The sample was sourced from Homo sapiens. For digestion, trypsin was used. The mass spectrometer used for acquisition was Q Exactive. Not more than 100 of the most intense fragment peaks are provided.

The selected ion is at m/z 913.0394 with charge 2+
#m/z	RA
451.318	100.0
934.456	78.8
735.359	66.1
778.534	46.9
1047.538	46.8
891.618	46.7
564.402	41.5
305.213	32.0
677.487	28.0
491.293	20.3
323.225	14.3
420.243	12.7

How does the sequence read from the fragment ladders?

The neutral mass is 1824.064 Da for the 2+ precursor at m/z 913.0394.

The y ladder begins at 19.018 (water plus a proton) and is read from the C-terminus:
y1 451.318: +432.300 = K(+304.21)
y2 564.402: +113.084 = L/I
y3 677.487: +113.085 = L/I
y4 778.534: +101.047 = T
y5 891.618: +113.084 = L/I
The last y ion falls 933.45 short of MH+, which corresponds to an open gap

b ladder, starting at 1.007 for a proton, read from the N-terminus:
b1 491.293: +490.286 = W with the terminal +304.21
b3 735.359: +244.066 = a gap, perhaps D + E
b5 934.456: +199.097 = a gap, perhaps A + Q
b6 1047.538: +113.082 = L/I

So far the sequence reads (tmtpro)-W(244.066 Da)(199.097 Da)LTLLK(tmtpro), with masses in place of the unread parts. Any L could be I.

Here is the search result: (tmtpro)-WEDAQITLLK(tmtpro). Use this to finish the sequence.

ED weighs 244.070, for the gap of 244.066.
AQ weighs 199.096, for the gap of 199.097.
The peptide's calculated mass is 1824.064 Da.

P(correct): 0.99
Matched peaks:
305.213	intact tag
451.318	y1
491.293	b1
564.402	y2
677.487	y3
735.359	b3
778.534	y4
891.618	y5
934.456	b5
1047.538	b6